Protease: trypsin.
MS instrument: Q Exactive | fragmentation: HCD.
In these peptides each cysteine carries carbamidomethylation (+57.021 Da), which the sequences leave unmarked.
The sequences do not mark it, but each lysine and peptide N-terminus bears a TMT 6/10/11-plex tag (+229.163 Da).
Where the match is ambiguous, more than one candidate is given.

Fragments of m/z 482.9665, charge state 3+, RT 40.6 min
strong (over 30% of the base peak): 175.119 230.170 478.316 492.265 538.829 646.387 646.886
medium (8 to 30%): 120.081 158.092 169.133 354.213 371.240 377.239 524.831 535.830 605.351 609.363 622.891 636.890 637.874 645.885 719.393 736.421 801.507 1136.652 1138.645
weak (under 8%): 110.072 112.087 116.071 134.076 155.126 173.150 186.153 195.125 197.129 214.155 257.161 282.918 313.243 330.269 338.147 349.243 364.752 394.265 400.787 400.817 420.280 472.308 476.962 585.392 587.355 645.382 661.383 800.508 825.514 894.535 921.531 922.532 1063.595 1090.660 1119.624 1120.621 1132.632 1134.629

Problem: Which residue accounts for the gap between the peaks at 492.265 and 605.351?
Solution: A difference of 113.086 is observed; it matches leucine or isoleucine (L/I), residue mass 113.084.

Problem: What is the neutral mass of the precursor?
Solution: M = (m/z − 1.00728) × 3 = 1445.878 Da.

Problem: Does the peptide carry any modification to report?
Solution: None.

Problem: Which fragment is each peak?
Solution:
R-NH3 immonium	112.087
F immonium	120.081
y1-NH3	158.092
y1	175.119
tag ion	230.170
y2-NH3	257.161
a1	349.243
y3-NH3	354.213
y4 2+	364.752
y3	371.240
b1	377.239
parent-H2O 3+	476.962
y6 2+	478.316
b2	492.265
y7 2+	535.830
b5 2+	538.829
int. LNK	585.392
b6 2+	587.355
b3	605.351
b7 2+	636.890
b4	719.393
y5-NH3	825.514

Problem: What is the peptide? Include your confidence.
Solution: FDLNKPVR (confidence 99%)

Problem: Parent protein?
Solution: Ankyrin repeat and FYVE domain containing 1 (Ankfy1, A0A8I5Y6Q8), residues 1157 to 1164 (not unique: other genes encoding it, 1).